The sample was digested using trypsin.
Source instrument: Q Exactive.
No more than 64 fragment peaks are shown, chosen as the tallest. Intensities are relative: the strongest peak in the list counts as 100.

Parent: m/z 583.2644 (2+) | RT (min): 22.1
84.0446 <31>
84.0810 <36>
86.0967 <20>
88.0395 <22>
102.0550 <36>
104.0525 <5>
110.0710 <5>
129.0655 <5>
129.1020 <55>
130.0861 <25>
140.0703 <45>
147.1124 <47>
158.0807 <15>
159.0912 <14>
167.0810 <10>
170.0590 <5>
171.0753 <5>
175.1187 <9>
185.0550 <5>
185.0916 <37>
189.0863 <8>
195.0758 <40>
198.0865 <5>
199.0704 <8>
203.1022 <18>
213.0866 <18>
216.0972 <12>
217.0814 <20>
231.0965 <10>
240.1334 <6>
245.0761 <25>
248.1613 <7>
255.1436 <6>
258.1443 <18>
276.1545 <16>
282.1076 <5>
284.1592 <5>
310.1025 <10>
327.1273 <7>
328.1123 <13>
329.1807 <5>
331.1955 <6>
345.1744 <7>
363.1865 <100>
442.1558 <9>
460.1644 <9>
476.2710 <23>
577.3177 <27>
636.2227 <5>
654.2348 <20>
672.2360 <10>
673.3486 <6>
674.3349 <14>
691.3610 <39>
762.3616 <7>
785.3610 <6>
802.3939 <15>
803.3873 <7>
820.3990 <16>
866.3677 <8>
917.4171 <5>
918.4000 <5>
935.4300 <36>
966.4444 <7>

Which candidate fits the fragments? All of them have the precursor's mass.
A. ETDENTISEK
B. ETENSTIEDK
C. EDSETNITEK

Option A, ETDENTISEK. Series b and y, matched ions: 9 for A, 3 for B and 3 for C.

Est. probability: 99%
Peak labels: immonium E-H2O = 84.04; immonium K-NH3 = 84.08; immonium L/I = 86.10; immonium D = 88.04; a1 = 102.06; y1-H2O = 129.10; y1-NH3 = 130.09; y1 = 147.11; int TD-CO = 189.09; int NT-H2O = 198.09; int TD-H2O = 199.07; a2 = 203.10; b2-H2O = 213.09; int NT = 216.10; int TD = 217.08; b2 = 231.10; int DE = 245.08; y2-H2O = 258.14; y2 = 276.15; b3-H2O = 328.11; int NTI = 329.18; y3-H2O = 345.17; y3 = 363.19; int TDEN = 460.16; y4 = 476.27; y5 = 577.32; y6-H2O = 673.35; y6-NH3 = 674.33; y6 = 691.36; y7-H2O = 802.39; y7 = 820.40; y8-H2O = 917.42; y8-NH3 = 918.40; y8 = 935.43